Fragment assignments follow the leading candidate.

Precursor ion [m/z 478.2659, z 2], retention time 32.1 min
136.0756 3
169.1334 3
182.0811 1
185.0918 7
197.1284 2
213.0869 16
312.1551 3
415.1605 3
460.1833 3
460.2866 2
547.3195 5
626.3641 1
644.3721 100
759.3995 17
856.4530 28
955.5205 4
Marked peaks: 460.29 is y4, 547.32 is y5 +S, 644.37 is y6 +P, 759.40 is y7 +D, 856.45 is y8 +P, 197.13 is b2 +VP, 312.16 is b3 +D, 626.36 is y6-H2O, 169.13 is a2, 955.52 is precursor, 185.09 is int(PS), 213.09 is int(PD)
Leading candidate: VPDPSTRAL [very strong, 99%]
Modified residues: none
Calculated monoisotopic mass: 954.5134 Da
Precursor error: +4.0 ppm
Bonds covered: 5 of 8
Protein: Voltage-gated monoatomic cation channel TMEM109 (TMEM109, Q9BVC6)
Position in protein: 179-187
Taxon: Homo sapiens
Observed mass: 954.517 Da

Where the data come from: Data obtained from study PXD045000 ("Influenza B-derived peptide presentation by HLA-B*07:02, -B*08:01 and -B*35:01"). Sample from Homo sapiens. Recorded for this sample: strain: C1R.B*35:01; material: B-lymphoblastoid cells; genotype: transfected with HLA-B*35:01; treatment: uninfected; extract: HLA class I peptides immunopurified with W6/32 antibody; fraction: pool 1. Undigested sample; no protease applied. Source instrument: Q Exactive.